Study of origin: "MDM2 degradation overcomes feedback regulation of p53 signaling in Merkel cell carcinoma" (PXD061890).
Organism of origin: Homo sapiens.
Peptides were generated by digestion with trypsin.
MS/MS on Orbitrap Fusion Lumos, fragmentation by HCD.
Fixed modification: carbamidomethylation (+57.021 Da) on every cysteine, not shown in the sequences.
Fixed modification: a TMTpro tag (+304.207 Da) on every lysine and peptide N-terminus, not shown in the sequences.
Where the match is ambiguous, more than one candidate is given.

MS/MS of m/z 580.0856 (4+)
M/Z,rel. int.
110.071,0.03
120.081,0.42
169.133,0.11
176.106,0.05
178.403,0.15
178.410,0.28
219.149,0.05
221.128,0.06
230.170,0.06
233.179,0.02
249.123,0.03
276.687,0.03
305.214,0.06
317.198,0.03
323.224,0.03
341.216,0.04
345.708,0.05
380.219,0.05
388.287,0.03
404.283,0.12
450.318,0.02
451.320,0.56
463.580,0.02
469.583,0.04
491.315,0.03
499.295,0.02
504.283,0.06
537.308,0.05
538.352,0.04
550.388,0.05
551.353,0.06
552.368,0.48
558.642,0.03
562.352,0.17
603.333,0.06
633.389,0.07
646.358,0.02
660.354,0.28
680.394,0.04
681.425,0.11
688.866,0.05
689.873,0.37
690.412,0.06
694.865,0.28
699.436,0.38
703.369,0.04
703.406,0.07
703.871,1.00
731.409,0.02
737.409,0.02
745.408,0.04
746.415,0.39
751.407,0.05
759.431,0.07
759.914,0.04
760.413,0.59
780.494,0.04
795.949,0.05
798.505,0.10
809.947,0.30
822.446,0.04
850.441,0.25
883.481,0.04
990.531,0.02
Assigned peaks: {"451.320": "y1 +K", "552.368": "y2 +T", "276.687": "y2++", "699.436": "y3 +F", "798.505": "y4 +V", "404.283": "b1 +V", "551.353": "b2 +F", "680.394": "b3 +E", "737.409": "b4 +G", "504.283": "b6++ +NR", "603.333": "b8++ +PT", "660.354": "b9++ +N", "703.871": "b10++ +S", "760.413": "b11++ +I", "809.947": "b12++ +V", "883.481": "b13++ +F", "681.425": "y3-H2O", "341.216": "y3-H2O++", "780.494": "y4-H2O", "990.531": "b6-NH3", "694.865": "b10-H2O++", "751.407": "b11-H2O++", "221.128": "internal FT-CO", "249.123": "internal FT", "120.081": "imm. F", "305.214": "intact tag"}
Likeliest peptide: VFEGNRPTNSIVFTK - confident
Mods: only the fixed ones
Formula: C93[13C]14H171N23[15N]4O29
Theoretical neutral mass: 2316.3087 Da
Precursor mass error: +2.0 ppm
Species: Homo sapiens
Stretches of unproven order: N5-R6, P7-T8